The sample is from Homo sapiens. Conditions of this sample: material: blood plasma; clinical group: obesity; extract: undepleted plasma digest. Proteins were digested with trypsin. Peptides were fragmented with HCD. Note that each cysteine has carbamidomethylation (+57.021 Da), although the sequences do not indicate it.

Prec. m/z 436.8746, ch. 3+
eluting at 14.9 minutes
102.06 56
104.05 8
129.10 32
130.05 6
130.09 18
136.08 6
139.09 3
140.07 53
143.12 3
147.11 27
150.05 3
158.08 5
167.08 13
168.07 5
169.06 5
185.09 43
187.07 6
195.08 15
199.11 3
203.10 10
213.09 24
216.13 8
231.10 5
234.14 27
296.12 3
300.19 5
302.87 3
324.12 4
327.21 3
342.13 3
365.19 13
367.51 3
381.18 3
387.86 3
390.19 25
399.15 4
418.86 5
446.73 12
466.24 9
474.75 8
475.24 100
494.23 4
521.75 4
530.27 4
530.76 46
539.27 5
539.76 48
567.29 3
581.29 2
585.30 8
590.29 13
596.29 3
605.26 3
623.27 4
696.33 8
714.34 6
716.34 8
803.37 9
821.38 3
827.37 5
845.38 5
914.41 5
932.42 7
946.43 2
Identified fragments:
102.06: a1
104.05: immonium M
129.10: y1-H2O
130.09: y1-NH3
147.11: y1
169.06: EG-H2O internal
187.07: EG internal
203.10: a2
213.09: b2-H2O
216.13: y2-H2O
231.10: b2
234.14: y2
327.21: GLR internal
342.13: b3-H2O
365.19: y3
381.18: y6-H2O++
390.19: y6++
399.15: b4-H2O
446.73: y7++
466.24: y8-H2O++
475.24: y8++
494.23: y4
530.76: y9-H2O++
539.76: y9++
581.29: y10-H2O++
590.29: y10++
605.26: y5-H2O
623.27: y5
Proposed peptides:
1. ETEGLRQ(+0.98)EMSK - almost certain, 99%
Modifications: deamidation on Q7
Molecular formula: C52H89N15O22S
Monoisotopic mass: 1307.6027 Da
Error: -0.6 ppm
Intensity explained: 65%
Source protein: Apolipoprotein A-I (APOA1, P02647)
Residues whose order the peaks leave open: none